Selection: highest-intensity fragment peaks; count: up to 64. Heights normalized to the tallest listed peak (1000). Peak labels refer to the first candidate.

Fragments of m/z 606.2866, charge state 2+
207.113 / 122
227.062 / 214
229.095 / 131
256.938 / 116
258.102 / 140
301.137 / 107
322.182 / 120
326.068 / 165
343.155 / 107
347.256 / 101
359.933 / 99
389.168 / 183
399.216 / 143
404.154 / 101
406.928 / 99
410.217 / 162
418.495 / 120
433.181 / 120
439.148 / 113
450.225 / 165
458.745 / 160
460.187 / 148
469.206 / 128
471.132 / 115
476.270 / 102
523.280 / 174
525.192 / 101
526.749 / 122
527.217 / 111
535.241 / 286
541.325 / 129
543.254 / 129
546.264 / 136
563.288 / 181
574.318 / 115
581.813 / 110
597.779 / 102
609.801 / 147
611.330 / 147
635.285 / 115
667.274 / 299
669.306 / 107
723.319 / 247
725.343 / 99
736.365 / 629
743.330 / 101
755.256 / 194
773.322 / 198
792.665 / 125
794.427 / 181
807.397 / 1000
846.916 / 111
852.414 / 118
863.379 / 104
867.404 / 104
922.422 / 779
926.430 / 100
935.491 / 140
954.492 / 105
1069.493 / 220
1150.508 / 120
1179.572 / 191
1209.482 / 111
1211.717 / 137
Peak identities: 322.182 [y2]; 736.365 [y6]; 807.397 [y7]; 922.422 [y8]; 1069.493 [y9]; 535.241 [y9^2+]; 597.779 [p-17^2+]
Leading candidate: AAFDAEPTSFR
Conf.: confident, 99%
Monoisotopic mass: 1210.5619 Da
Share of listed intensity explained: 29%
Protein match: Protein-export membrane protein SecF (secF, Q9HNQ9)
Residues: 70-80

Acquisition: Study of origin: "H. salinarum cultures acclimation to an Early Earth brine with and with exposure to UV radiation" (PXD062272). The analysed material came from Halobacterium salinarum NRC-1. Conditions of this sample: strain: NRC-1; material: cell envelope extract; extract: cell envelope proteins, tryptic digest. Proteolysis: trypsin. MS instrument: maXis.